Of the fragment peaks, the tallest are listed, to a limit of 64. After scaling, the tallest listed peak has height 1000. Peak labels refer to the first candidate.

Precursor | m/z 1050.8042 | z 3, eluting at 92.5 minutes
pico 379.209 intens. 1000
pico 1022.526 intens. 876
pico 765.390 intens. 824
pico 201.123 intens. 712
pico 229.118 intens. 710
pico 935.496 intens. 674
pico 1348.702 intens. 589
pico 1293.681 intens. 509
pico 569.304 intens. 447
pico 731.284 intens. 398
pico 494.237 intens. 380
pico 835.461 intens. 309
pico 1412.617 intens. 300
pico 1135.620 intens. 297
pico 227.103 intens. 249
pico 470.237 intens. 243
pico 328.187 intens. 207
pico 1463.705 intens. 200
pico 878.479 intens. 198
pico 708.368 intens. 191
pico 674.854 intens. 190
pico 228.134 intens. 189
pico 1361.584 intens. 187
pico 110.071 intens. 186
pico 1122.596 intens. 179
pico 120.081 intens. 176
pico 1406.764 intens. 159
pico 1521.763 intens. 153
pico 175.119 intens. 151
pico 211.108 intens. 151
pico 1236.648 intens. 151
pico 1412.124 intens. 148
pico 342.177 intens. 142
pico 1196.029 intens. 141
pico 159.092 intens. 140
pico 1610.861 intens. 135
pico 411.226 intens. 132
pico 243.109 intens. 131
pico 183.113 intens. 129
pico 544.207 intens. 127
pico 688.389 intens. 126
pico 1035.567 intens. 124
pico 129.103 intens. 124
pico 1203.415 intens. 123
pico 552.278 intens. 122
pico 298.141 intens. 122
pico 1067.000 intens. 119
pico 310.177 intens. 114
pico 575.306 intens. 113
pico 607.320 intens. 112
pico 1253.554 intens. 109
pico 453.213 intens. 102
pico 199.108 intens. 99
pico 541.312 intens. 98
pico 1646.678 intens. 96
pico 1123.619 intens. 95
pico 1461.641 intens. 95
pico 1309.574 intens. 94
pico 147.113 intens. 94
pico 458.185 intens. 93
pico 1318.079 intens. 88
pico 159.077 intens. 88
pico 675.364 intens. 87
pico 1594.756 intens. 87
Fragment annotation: {"175.119": "y1 +R", "379.209": "y3 +GF", "494.237": "y4 +D", "607.320": "y5 +L", "708.368": "y6 +T", "765.390": "y7 +G", "878.479": "y8 +I", "935.496": "y9 +G", "1022.526": "y10 +S", "1135.620": "y11 +L", "1293.681": "y13 +GT", "1406.764": "y14 +L", "1196.029": "y23++", "1253.554": "y24++ +D", "1318.079": "y25++ +E", "1361.584": "y26++ +S", "1461.641": "y28++ +VT", "229.118": "b2 +EV", "328.187": "b3 +V", "211.108": "b2-H2O", "310.177": "b3-H2O", "411.226": "b4-H2O", "201.123": "a2", "159.077": "internal-GT", "199.108": "internal-PE-CO", "227.103": "internal-PE", "228.134": "internal-GIG", "298.141": "internal-PEA", "544.207": "internal-PEAMD", "120.081": "F immonium"}
First choice: EVVTSEDGSDC(+57.02)PEAMDLGTLSGIGTLDGFR, carrying a sodium ion in place of a proton (+21.982 Da) at an undetermined site
Assignment confidence: 90%
From protein: Fibrinogen alpha chain (FGA, P02671)
Residues: 481-510
Species: Homo sapiens

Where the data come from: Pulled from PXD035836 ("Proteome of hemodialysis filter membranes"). Sample organism: Homo sapiens. The sample: material: hemodialysis membrane eluate; clinical group: end stage renal disease; treatment: hemodialysis; extract: chaotropic buffer elution; time: day 5; method: Orbitrap Exploris 480 with FAIMS. Proteins were proteolysed with trypsin. Fragmentation | HCD.